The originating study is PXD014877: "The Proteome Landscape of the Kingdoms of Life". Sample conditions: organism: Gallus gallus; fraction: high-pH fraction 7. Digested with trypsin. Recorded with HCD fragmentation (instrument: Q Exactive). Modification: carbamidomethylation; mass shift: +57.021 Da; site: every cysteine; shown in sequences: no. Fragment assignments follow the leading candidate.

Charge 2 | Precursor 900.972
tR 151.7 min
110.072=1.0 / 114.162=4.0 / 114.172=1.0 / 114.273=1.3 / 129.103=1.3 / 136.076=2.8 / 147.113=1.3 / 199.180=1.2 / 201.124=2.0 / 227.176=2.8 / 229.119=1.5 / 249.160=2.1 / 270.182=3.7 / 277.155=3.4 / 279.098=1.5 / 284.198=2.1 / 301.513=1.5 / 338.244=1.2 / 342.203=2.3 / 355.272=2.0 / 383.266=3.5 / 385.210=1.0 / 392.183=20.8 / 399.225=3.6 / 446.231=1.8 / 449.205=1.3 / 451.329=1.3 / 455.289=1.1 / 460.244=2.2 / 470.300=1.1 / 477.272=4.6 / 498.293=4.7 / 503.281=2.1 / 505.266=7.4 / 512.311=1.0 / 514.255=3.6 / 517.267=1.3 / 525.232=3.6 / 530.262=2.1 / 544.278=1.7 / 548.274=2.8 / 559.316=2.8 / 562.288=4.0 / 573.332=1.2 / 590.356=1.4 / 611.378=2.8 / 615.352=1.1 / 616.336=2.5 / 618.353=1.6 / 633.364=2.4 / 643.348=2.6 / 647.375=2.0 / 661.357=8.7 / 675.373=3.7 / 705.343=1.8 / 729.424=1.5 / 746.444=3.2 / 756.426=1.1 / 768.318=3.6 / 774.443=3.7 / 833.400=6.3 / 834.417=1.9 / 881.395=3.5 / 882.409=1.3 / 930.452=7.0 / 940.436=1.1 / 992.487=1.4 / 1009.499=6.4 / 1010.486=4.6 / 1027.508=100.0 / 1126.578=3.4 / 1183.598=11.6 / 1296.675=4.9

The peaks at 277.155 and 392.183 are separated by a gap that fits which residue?
The spacing comes out at 115.028. That corresponds to aspartate (D), residue mass 115.027.

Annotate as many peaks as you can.
y1 +K = 147.113; y4 +NEL = 503.281; y6 +SD = 705.343; y8 +GA = 833.400; y9 +P = 930.452; y10 +P = 1027.508; y10(2+) = 514.255; y11 +V = 1126.578; y12 +G = 1183.598; y13 +L = 1296.675; b2 +LY = 277.155; b3 +D = 392.183; b4 +I = 505.266; b5 +L = 618.353; b6 +G = 675.373; b7 +V = 774.443; y1-18 = 129.103; y10-18 = 1009.499; y10-17 = 1010.486; b7-18 = 756.426; a2 = 249.160; a4 = 477.272; a5 = 590.356; a6 = 647.375; a7 = 746.444; int(IL-28) = 199.180; int(DI-28) = 201.124; int(IL) = 227.176; int(DI) = 229.119; int(LGV) = 270.182; int(YD) = 279.098; int(ILG) = 284.198; int(DIL) = 342.203; int(ILGV) = 383.266; int(DILG) = 399.225; int(PPGASD) = 525.232; Imm-Y = 136.076

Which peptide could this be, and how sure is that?
1) LYDILGVPPGASDNELK (near certain, 99%)

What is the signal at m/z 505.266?
That peak, m/z 505.266, is b4: the first 4 residues (LYDI), charge 1+.

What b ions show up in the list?
b2, b3, b4, b5, b6 and b7.

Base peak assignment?
That peak, m/z 1027.508, is y10: the last 10 residues (PPGASDNELK), charge 1+.

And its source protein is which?
DnaJ homolog subfamily A member 2 (DNAJA2, Q5ZIZ7, Gallus gallus), residues 9 to 25.